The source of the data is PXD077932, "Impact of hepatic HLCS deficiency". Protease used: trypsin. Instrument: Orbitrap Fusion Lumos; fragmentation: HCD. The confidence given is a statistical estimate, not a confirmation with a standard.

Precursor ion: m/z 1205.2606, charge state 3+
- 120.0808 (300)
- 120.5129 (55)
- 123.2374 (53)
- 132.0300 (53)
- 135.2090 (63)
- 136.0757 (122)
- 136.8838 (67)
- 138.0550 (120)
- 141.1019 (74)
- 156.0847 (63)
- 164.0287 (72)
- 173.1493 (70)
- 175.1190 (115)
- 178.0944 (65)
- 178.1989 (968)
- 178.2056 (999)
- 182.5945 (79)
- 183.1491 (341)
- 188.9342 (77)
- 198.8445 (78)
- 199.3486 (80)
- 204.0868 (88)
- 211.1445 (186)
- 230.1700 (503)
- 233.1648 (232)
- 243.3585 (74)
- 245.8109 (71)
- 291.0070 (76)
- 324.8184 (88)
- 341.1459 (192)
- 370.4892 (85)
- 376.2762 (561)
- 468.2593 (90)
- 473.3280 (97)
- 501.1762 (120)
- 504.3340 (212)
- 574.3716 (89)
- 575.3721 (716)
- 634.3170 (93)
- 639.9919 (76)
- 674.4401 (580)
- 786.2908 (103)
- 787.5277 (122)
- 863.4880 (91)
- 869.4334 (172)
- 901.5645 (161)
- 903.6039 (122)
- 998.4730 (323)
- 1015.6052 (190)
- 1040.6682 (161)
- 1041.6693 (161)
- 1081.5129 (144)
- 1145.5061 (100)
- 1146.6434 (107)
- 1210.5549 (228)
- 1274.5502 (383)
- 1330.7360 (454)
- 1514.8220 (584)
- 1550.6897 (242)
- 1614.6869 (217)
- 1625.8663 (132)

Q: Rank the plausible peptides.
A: {"FILDGWHEM[Oxidation]EPENPLFQPSPSMNNLVAQK[TMT6plex]": "99%"}

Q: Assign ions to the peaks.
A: 376.2762 (y1 +K[TMT6plex]), 504.3340 (y2 +Q), 575.3721 (y3 +A), 674.4401 (y4 +V), 787.5277 (y5 +L), 901.5645 (y6 +N), 1015.6052 (y7 +N), 1146.6434 (y8 +M), 1330.7360 (y10 +PS), 1514.8220 (y12 +PS), 869.4334 (b7), 998.4730 (b8 +E), 1145.5061 (b9 +M[Oxidation]), 1274.5502 (b10 +E), 1614.6869 (b13 +PEN), 1625.8663 (y13-NH3), 1081.5129 (b9-CH4SO), 1210.5549 (b10-CH4SO), 1550.6897 (b13-CH4SO), 233.1648 (a2), 183.1491 (internal PL-CO), 211.1445 (internal PL), 341.1459 (internal PEN), 120.0808 (imm(F)), 230.1700 (whole tag)

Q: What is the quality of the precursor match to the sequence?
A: Error in ppm: +0.4 (calculated m/z 1205.2601).